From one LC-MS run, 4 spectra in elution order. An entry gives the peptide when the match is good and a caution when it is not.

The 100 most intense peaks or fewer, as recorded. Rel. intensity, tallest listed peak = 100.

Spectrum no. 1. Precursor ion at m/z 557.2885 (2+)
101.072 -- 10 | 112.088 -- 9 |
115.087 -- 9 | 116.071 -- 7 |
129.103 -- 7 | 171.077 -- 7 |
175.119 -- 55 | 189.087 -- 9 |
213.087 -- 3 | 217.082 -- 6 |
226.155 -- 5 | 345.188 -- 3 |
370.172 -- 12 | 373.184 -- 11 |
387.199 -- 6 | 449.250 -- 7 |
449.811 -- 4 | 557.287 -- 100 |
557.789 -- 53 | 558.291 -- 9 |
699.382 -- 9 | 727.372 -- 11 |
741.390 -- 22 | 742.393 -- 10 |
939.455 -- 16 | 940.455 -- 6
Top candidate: SERPSGIPDR (80%); else something unlisted (20%)
Annotated peaks: 112.09 = imm R-NH3; 175.12 = y1; 189.09 = a2; 213.09 = internal PD; 217.08 = b2; 345.19 = a3; 370.17 = y3-NH3; 373.18 = b3; 387.20 = y3; 449.25 = y8^2; 557.29 = parent^2; 557.79 = parent^2 isotope; 558.29 = parent^2 2nd isotope; 699.38 = a7; 727.37 = b7; 741.39 = y7; 742.39 = y7 isotope; 939.46 = b9; 940.46 = b9 isotope

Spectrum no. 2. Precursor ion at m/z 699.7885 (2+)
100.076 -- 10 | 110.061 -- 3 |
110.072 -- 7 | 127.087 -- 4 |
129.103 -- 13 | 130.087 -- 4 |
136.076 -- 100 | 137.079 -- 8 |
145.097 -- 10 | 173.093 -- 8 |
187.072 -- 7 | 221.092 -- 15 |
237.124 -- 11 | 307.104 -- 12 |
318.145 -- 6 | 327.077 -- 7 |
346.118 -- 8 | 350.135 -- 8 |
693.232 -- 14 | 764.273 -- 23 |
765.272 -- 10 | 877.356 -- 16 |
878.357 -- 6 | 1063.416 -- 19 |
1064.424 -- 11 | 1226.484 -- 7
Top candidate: ATYGELAD[-18.0106]C[+57.0215]C[+57.0215]EK (30%); else ATYGELADC[+57.0215]C[+57.0215]E[-18.0106]K (10%); else something unlisted (60%)
The peaks do not settle the modification site.
Annotated peaks (first sequence): 129.10 = y1-H2O; 130.09 = y1-NH3; 136.08 = imm Y; 137.08 = imm Y isotope; 145.10 = a2; 173.09 = b2; 187.07 = internal GE; 221.09 = internal YG; 318.15 = b3-H2O; 350.14 = internal YGE; 693.23 = y5; 764.27 = y6; 765.27 = y6 isotope; 877.36 = y7; 878.36 = y7 isotope; 1063.42 = y9; 1064.42 = y9 isotope; 1226.48 = y10

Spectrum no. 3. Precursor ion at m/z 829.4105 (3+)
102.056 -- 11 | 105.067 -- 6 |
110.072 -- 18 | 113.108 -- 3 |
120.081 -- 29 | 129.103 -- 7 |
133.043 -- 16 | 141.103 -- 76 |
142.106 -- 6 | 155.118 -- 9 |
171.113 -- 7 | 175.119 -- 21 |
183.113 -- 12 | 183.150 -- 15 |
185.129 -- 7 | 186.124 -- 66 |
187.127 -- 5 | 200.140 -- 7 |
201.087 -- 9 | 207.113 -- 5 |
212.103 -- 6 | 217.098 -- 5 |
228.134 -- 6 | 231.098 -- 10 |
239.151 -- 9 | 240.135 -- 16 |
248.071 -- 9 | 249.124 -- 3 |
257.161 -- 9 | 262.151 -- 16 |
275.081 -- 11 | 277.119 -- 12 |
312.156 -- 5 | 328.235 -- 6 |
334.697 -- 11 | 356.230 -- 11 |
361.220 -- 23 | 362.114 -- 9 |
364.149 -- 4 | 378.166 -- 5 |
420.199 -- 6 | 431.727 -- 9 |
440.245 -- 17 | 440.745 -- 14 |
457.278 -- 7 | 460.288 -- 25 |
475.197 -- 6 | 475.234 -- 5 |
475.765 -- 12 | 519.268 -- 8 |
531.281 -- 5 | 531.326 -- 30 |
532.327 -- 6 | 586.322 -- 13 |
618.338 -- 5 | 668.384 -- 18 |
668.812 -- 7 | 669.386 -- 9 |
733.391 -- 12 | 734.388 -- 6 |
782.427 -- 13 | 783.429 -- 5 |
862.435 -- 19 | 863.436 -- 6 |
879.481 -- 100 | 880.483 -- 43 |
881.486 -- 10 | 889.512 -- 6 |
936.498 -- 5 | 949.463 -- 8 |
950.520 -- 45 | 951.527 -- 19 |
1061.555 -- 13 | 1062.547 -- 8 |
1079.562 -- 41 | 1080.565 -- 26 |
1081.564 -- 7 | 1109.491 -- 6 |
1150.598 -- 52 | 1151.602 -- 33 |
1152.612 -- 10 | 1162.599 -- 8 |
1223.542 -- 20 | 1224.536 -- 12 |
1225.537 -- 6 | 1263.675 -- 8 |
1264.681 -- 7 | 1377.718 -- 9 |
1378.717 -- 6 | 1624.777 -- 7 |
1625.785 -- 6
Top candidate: [+57.0215]-KAVTEFESC[+57.0215]NLAEAPNHAVVSR (70%); else something unlisted (30%)
Annotated peaks: 102.06 = imm E; 110.07 = imm H; 120.08 = imm F; 133.04 = imm C(cam); 171.11 = internal AV; 175.12 = y1; 185.13 = internal LA; 186.12 = b1; 187.13 = b1 isotope; 200.14 = internal NL-CO; 201.09 = internal AE; 212.10 = internal PN; 228.13 = internal NL; 231.10 = internal TE; 239.15 = b2-H2O; 240.14 = b2-NH3; 248.07 = internal SC[+57.0215]; 249.12 = internal EF-CO; 257.16 = b2; 262.15 = y2; 275.08 = internal C[+57.0215]N; 277.12 = internal EF; 328.24 = a3; 334.70 = y6^2; 356.23 = b3; 361.22 = y3; 362.11 = internal SC[+57.0215]N; 364.15 = internal FES; 378.17 = internal TEF; 420.20 = internal APNH; 440.25 = y8^2; 440.75 = y8^2 isotope; 457.28 = b4; 460.29 = y4; 475.20 = internal SC[+57.0215]NL; 475.23 = b8^2; 475.77 = y9^2; 519.27 = internal PNHAV; 531.28 = y10-H2O^2; 531.33 = y5; 532.33 = y5 isotope; 586.32 = b5; 618.34 = internal PNHAVV; 668.38 = y6; 668.81 = b11^2; 669.39 = y6 isotope; 733.39 = b6; 734.39 = b6 isotope; 782.43 = y7; 783.43 = y7 isotope; 862.44 = b7; 863.44 = b7 isotope; 879.48 = y8; 880.48 = y8 isotope; 881.49 = y8 2nd isotope; 949.46 = b8; 950.52 = y9; 951.53 = y9 isotope; 1061.56 = y10-H2O; 1079.56 = y10; 1080.57 = y10 isotope; 1081.56 = y10 2nd isotope; 1109.49 = b9; 1150.60 = y11; 1151.60 = y11 isotope; 1152.61 = y11 2nd isotope; 1223.54 = b10; 1224.54 = b10 isotope; 1225.54 = b10 2nd isotope; 1263.68 = y12; 1264.68 = y12 isotope; 1377.72 = y13; 1378.72 = y13 isotope; 1624.78 = y15; 1625.79 = y15 isotope

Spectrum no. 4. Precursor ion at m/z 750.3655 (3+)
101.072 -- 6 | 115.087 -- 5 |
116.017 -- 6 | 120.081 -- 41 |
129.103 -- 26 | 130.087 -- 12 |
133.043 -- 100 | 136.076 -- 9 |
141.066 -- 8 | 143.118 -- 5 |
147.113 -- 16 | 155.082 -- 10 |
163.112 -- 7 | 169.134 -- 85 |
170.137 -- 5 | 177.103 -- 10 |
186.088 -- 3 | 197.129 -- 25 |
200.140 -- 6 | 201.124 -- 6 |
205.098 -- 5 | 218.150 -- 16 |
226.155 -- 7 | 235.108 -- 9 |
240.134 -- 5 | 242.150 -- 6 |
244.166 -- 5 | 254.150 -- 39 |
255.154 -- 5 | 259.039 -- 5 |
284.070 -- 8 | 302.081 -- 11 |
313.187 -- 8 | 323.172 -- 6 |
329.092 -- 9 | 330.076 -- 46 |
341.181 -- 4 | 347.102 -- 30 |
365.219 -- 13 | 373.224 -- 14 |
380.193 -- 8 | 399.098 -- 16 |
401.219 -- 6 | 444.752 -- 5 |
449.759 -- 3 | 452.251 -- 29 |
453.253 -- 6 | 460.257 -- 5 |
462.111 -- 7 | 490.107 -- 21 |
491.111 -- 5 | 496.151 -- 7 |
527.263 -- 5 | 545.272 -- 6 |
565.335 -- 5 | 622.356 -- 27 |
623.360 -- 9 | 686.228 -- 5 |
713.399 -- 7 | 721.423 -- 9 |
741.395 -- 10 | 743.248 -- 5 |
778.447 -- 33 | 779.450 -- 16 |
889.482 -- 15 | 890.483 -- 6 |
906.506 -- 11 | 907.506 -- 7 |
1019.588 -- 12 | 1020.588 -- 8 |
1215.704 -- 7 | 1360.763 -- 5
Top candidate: C[+39.9949]DAC[+57.0215]PVGFSGPVLQGVGISFAK (75%); else something unlisted (25%)
Annotated peaks: 101.07 = imm Q; 116.02 = a1; 120.08 = imm F; 129.10 = y1-H2O; 130.09 = y1-NH3; 133.04 = imm C(cam); 147.11 = y1; 200.14 = y2-H2O; 201.12 = y2-NH3; 218.15 = y2; 254.15 = internal PVG; 255.15 = internal PVG isotope; 259.04 = b2; 302.08 = a3; 330.08 = b3; 341.18 = internal SGPV; 347.10 = internal DAC[+57.0215]; 365.22 = y3; 401.22 = internal PVGF; 444.75 = y9-H2O^2; 452.25 = y4; 453.25 = y4 isotope; 462.11 = a4; 490.11 = b4; 491.11 = b4 isotope; 545.27 = internal PVGFSG; 565.34 = y5; 622.36 = y6; 623.36 = y6 isotope; 686.23 = b6; 721.42 = y7; 743.25 = b7; 778.45 = y8; 779.45 = y8 isotope; 889.48 = y9-NH3; 890.48 = y9-NH3 isotope; 906.51 = y9; 907.51 = y9 isotope; 1019.59 = y10; 1020.59 = y10 isotope; 1215.70 = y12

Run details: The sample material stems from Equus caballus. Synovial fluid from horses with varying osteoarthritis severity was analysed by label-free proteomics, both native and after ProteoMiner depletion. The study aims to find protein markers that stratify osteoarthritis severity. Recorded for this sample: material: synovial fluid; extract: native (no depletion). Digestion enzyme: trypsin. The instrument in this experiment was Q Exactive.